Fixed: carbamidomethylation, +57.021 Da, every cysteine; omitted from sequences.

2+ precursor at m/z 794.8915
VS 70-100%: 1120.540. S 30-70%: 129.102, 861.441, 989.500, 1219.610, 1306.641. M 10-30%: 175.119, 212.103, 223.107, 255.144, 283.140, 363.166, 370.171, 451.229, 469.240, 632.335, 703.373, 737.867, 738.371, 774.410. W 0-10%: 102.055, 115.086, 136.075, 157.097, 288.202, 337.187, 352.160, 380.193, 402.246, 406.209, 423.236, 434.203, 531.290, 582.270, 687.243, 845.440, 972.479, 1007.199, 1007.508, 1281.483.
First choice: GGPASVMQSAATENLR [99%]
Modifications: none
Calculated mass: 1587.7675 Da
Precursor error: +0.6 ppm
Explained intensity: 76%
Backbone bonds with an ion: 14 of 15
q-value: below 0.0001
Observed mass: 1587.768 Da
Order not shown by the fragments: none
Fragment annotation: 102.055: imm. E; 175.119: y1; 212.103: b3; 255.144: a4; 283.140: b4; 288.202: y2; 352.160: b5-H2O; 370.171: b5; 402.246: y3; 451.229: b6-H2O; 469.240: b6; 531.290: y4; 582.270: b7-H2O; 632.335: y5; 703.373: y6; 737.867: y14++; 738.371: y14++ iso1; 774.410: y7; 861.441: y8; 972.479: y9-NH3; 989.500: y9; 1120.540: y10; 1219.610: y11; 1306.641: y12

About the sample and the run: Conditions of this sample: material: tempeh; extract: SDS lysate, S-Trap tryptic peptides. Proteolytic enzyme: trypsin. Which instrument and fragmentation? Orbitrap Exploris 480 and HCD.